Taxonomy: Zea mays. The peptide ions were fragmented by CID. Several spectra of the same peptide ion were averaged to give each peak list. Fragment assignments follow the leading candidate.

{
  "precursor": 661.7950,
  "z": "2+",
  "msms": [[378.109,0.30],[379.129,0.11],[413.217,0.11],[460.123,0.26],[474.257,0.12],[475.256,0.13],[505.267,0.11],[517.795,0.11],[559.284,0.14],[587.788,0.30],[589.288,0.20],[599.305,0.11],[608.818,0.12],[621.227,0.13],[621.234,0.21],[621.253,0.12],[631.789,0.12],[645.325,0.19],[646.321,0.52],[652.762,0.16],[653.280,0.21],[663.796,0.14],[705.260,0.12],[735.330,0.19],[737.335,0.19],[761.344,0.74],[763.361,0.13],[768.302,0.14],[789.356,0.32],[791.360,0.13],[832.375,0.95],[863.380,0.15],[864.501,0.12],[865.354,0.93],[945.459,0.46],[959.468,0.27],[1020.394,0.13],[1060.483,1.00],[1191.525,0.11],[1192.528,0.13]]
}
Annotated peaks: 559.28 (y(4)) | 646.32 (y(5)) | 761.34 (y(6)) | 832.38 (y(7)) | 945.46 (y(8)) | 1060.48 (y(9)) | 1191.53 (y(10)) | 378.11 (b(3)) | 1020.39 (b(9)) | 413.22 (y(3)-H2O) | 1192.53 (y(10) isotope)
ID: MMDLADSQQQR (99%)
Residues whose order the peaks leave open: Q10-R11